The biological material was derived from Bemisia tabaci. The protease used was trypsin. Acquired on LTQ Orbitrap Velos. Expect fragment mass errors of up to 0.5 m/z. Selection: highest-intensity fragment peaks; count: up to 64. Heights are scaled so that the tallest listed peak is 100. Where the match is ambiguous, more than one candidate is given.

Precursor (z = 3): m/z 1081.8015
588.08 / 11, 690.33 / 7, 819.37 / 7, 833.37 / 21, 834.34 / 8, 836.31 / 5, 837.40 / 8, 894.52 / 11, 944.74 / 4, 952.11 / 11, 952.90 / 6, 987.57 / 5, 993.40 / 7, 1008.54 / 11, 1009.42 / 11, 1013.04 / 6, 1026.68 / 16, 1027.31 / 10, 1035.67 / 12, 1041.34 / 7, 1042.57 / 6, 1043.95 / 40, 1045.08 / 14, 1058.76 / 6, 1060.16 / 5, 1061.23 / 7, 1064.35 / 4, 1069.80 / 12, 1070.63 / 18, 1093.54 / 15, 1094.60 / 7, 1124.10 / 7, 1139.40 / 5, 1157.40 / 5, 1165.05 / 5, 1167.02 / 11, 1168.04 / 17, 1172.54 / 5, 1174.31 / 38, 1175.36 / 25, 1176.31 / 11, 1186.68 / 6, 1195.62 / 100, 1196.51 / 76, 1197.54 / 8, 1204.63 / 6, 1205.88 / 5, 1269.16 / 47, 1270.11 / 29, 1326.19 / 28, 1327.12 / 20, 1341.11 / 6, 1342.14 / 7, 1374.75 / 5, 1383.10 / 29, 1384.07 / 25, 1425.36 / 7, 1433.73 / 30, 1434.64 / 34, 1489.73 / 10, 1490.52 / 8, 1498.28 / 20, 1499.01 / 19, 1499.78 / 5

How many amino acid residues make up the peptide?
Residues: 28.

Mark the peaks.
588.08 = y4+; 833.37 = y7+; 1174.31 = y10+; 894.52 = y15++; 952.11 = y16++; 1008.54 = y17++; 1043.95 = y18++; 1093.54 = y19++; 1167.02 = y20++; 1195.62 = y21++; 1269.16 = y22++; 1326.19 = y23++; 1383.10 = y24++; 1433.73 = y25++; 1498.28 = y26++; 1035.67 = b18++; 1205.88 = b21++; 1041.34 = b9-NH3+; 834.34 = y7+ isotope; 1175.36 = y10+ isotope

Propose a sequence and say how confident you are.
- FTETNNFGFVALDITHC[Methylthio]LPEDSGTYTC[Methylthio]R (firm)

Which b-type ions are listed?
b18 and b21.